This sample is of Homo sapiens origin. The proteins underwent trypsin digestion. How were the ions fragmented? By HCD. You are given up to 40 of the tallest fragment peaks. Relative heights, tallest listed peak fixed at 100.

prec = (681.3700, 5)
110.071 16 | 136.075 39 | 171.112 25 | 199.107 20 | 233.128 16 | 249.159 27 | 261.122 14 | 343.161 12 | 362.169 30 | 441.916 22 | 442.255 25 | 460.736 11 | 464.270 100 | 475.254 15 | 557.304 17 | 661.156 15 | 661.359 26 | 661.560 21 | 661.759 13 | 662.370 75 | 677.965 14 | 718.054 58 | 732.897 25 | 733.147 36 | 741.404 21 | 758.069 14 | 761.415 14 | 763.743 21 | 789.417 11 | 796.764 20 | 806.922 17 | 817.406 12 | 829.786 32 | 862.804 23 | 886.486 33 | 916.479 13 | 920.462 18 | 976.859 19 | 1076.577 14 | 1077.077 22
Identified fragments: 464.270 = y8++, 557.304 = y10++, 662.370 = y12++, 441.916 = y12+++, 741.404 = y14++, 806.922 = y15++, 1076.577 = y20++, 718.054 = y20+++, 763.743 = y21+++, 796.764 = y22+++, 829.786 = y23+++, 862.804 = y24+++, 886.486 = y25+++, 976.859 = y28+++, 661.156 = y31^5, 199.107 = b2, 362.169 = b3, 475.254 = b4, 817.406 = b8, 916.479 = b9, 732.897 = y14-NH3++, 171.112 = a2, 677.965 = prec-NH3^5, 233.128 = int(PY-CO), 261.122 = int(PY), 343.161 = int(GDVA), 110.071 = immonium H, 136.075 = immonium Y, 661.359 = y31^5 isotope, 661.560 = y31^5 2nd isotope, 661.759 = y31^5 3rd isotope, 1077.077 = y20++ isotope
Peptide matches:
1. TPYLGDVAVVVHPGKKEMGTPLADTPTRPVTR, 0.90
PTMs: none
Formula: C151H248N42O45S
Calculated mass: 3401.8129 Da
Bonds covered: 15 of 31
Taxon: Homo sapiens
Precursor neutral mass: 3401.814 Da
Residues whose order the peaks leave open: G5-V7, P13-E17, G19-T20, P21-L22, A23-D24, T25-R32